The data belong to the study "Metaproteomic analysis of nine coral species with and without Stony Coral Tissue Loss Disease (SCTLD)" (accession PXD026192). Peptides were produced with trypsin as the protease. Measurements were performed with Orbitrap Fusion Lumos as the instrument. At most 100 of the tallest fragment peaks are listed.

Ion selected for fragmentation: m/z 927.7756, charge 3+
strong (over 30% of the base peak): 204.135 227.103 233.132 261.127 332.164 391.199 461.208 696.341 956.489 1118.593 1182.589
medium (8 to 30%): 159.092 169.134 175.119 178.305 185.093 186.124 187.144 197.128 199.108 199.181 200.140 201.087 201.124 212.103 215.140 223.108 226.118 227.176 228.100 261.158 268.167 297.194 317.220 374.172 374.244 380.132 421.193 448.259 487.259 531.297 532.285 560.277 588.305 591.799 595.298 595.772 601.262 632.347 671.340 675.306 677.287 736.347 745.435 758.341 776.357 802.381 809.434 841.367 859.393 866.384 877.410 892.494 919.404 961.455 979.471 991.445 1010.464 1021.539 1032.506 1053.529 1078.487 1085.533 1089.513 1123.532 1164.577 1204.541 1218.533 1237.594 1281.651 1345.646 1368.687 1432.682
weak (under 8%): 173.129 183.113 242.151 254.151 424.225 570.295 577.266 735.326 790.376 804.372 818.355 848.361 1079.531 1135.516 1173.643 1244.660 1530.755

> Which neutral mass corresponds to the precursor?
The m/z less the proton mass (1.00728), all multiplied by 3, is 2780.305 Da.

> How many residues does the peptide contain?
25 residues.

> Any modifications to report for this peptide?
Modified: yes (oxidation on M1 and oxidation on M21).

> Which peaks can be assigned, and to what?
y2 = 204.135, y3 = 317.220, y4 = 448.259, y5 = 595.298, y6 = 696.341, y7 = 809.434, y8 = 956.489, y9 = 1085.533, y10 = 1182.589, y10++ = 591.799, y11 = 1345.646, y12 = 1432.682, b2 = 261.127, b3 = 332.164, b4 = 461.208, b5 = 560.277, b6 = 675.306, b7 = 776.357, b8 = 877.410, b9 = 991.445, b10 = 1078.487, b11 = 1135.516, y2-H2O = 186.124, y5-CH4SO = 531.297, y6-CH4SO = 632.347, y7-CH4SO = 745.435, y8-CH4SO = 892.494, y9-CH4SO = 1021.539, y10-CH4SO = 1118.593, y10-H2O = 1164.577, y11-CH4SO = 1281.651, y12-CH4SO = 1368.687, b2-CH4SO = 197.128, b3-CH4SO = 268.167, b7-H2O = 758.341, b8-H2O = 859.393, b12-H2O = 1218.533, a2 = 233.132, a5 = 532.285, internal IS-CO = 173.129, internal IS-H2O = 183.113, internal TI-CO = 187.144, internal PE-CO = 199.108, internal AE = 201.087, internal IS = 201.124, internal TI = 215.140, internal PE = 227.103, internal FL = 261.158, internal PEF = 374.172, internal TM[+15.9949]M = 380.132, internal PEFL = 487.259, internal PEFLT = 588.305

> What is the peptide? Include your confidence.
M[+15.9949]IAEVDTTNSGTISYPEFLTM[+15.9949]MLGK (confidence 98%)

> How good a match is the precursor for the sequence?
Theoretical m/z 927.7726; mass error +3.3 ppm.

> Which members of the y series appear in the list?
y2, y3, y4, y5, y6, y7, y8, y9, y10, y11 and y12.